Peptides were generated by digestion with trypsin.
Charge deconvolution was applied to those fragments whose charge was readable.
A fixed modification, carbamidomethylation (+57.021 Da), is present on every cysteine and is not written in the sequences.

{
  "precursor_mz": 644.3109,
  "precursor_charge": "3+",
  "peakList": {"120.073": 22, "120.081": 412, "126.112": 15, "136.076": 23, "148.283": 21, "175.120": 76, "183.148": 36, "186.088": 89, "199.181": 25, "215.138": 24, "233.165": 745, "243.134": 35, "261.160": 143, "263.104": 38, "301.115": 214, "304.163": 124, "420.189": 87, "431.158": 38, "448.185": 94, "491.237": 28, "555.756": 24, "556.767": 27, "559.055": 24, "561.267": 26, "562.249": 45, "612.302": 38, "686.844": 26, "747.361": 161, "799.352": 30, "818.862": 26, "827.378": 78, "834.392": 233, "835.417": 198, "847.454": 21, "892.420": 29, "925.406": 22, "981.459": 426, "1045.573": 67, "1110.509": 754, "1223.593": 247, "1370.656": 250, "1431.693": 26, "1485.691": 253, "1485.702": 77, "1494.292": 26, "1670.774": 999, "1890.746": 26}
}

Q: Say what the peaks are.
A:
- y1, 175.12
- y2, 304.16
- y4, 562.25
- y6, 747.36
- y7, 834.39
- y8, 981.46
- y8^2, 491.24
- y9, 1110.51
- y9^2, 555.76
- y10, 1223.59
- y10^2, 612.30
- y11, 1370.66
- y12, 1485.69
- y14, 1670.77
- y15^2, 892.42
- b2, 261.16
- b5, 561.27
- y14-NH3^2, 827.38
- a2, 233.17
- internal-GQ, 186.09
- internal-IE-CO, 215.14
- internal-IE, 243.13
- internal-DF, 263.10
- internal-GQD, 301.12
- internal-GQDF, 448.19
- imm. F, 120.08

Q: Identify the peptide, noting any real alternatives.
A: FIGQDFIEFSGKEEER - almost certain, 99%

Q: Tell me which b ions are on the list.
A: b2 and b5.

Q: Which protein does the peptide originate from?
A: Uncharacterized protein LOC113507671 (LOC113507671, A0A7E5WZR1, Trichoplusia ni), residues 237 to 252.

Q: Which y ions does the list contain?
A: y1, y2, y4, y6, y7, y8, y9, y10, y11, y12, y14 and y15.

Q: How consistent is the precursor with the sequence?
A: The m/z calculates to 644.3109, so the error is 0.0 ppm.